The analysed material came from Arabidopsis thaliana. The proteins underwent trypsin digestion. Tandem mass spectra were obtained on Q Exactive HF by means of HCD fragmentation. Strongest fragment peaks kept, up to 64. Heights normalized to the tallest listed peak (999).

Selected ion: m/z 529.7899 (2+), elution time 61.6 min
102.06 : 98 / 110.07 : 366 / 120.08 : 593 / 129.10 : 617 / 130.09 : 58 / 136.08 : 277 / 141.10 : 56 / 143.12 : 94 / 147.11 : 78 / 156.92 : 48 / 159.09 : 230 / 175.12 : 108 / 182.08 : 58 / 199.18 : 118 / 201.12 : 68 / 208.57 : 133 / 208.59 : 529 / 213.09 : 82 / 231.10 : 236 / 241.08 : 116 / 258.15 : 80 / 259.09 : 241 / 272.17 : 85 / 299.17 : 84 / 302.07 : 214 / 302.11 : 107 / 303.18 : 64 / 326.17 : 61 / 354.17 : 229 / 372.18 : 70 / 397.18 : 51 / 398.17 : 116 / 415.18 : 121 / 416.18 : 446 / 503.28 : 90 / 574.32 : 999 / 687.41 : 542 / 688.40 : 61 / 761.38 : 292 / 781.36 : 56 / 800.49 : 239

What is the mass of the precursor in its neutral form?
In daltons, 1057.565, from (m/z − 1.00728) × 2.

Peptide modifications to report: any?
None to report.

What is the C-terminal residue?
K, lysine.

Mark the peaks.
y1 +K (147.11), y4 +NLE (503.28), y5 +A (574.32), y6 +I (687.41), y7 +I (800.49), b2 +EE (259.09), b3 +I (372.18), y1-18 (129.10), y1-17 (130.09), y2-18 (258.15), b2-18 (241.08), b3-18 (354.17), a1 (102.06), a2 (231.10), internal-IAN (299.17)

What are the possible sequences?
  EEIIANLEK	99%

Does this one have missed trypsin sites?
Missed sites: 0.